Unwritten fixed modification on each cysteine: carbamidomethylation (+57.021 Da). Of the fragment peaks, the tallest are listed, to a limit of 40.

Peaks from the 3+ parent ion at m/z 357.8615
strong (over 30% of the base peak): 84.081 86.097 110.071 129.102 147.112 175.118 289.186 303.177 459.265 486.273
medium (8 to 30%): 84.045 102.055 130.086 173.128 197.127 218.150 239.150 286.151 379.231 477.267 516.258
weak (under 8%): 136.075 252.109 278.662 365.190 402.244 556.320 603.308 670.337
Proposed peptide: VRMEPGVQR, near certain
Source protein: Lipoprotein (PP_1238, Q88NH1)
Residues: 173-181
Species: Pseudomonas putida
Precursor neutral mass: 1070.563 Da
Assigned peaks:
| m/z | ion |
|---|---|
| 303.18 | y2 |
| 175.12 | y1 |
| 459.27 | y4 |
| 516.26 | b4 |
| 102.06 | imm(E) |
| 84.05 | imm(E-H2O) |
| 239.15 | b2-NH3 |
| 286.15 | y2-NH3 |
| 278.66 | y5++ |
| 670.34 | b6 |
| 556.32 | y5 |
| 402.24 | y3 |

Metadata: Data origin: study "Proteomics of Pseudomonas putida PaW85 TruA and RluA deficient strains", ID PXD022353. The specimen is from Pseudomonas putida KT2440. Sample details: strain: PaW85 (KT2440 isogenic); material: whole cells; genotype: rluA deletion; medium: M9 glucose + casamino acids; time: mid-log phase. The digesting enzyme was trypsin. Instrument: LTQ Orbitrap XL.